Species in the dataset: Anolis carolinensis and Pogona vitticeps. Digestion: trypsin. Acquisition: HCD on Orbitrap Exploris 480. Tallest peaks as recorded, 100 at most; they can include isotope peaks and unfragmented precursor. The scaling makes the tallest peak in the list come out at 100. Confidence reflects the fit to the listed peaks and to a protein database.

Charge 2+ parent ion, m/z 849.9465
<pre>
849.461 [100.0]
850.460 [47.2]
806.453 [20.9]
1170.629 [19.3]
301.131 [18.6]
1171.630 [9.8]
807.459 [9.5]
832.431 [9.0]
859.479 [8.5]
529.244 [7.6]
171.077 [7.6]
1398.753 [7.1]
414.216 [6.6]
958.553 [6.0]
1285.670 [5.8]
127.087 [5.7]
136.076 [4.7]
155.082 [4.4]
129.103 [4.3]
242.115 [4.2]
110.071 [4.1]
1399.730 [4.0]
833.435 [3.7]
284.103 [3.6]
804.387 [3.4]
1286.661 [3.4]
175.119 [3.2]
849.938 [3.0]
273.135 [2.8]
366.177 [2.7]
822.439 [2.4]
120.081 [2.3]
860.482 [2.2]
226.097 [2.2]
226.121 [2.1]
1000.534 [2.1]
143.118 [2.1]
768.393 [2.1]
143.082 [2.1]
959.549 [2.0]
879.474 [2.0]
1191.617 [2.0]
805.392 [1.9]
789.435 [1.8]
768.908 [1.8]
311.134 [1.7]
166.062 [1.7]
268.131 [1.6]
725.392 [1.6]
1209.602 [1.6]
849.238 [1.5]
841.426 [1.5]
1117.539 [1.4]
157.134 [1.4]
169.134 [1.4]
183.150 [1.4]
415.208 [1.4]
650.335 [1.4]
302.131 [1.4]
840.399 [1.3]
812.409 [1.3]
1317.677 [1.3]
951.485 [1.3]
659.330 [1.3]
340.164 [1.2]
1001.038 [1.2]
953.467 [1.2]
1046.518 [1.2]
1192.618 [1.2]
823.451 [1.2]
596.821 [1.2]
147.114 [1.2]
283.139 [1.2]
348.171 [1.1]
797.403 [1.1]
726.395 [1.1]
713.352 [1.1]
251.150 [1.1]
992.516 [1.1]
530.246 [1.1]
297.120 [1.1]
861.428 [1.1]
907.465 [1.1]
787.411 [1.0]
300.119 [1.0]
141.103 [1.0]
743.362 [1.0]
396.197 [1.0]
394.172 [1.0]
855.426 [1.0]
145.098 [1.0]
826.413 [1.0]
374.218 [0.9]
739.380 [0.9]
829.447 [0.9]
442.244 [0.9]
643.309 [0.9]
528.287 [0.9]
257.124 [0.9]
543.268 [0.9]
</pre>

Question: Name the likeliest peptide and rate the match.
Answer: YHLDPDVPQFIQAR
Estimated probability: 90%

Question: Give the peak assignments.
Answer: 110.071: imm. H | 120.081: imm. F | 136.076: imm. Y | 175.119: y(1) | 226.121: PQ internal | 251.150: HL internal | 273.135: a(2) | 301.131: b(2) | 302.131: b(2) iso1 | 366.177: HLD internal | 374.218: y(3) | 396.197: b(3)-H2O | 414.216: b(3) | 528.287: y(9)-H2O^2 | 529.244: b(4) | 530.246: b(4) iso1 | 768.393: y(13)^2 | 840.399: b(7) | 841.426: p-NH3^2 | 849.938: p^2 | 859.479: y(7) | 860.482: y(7) iso1 | 958.553: y(8) | 959.549: y(8) iso1 | 1170.629: y(10) | 1171.630: y(10) iso1 | 1285.670: y(11) | 1398.753: y(12)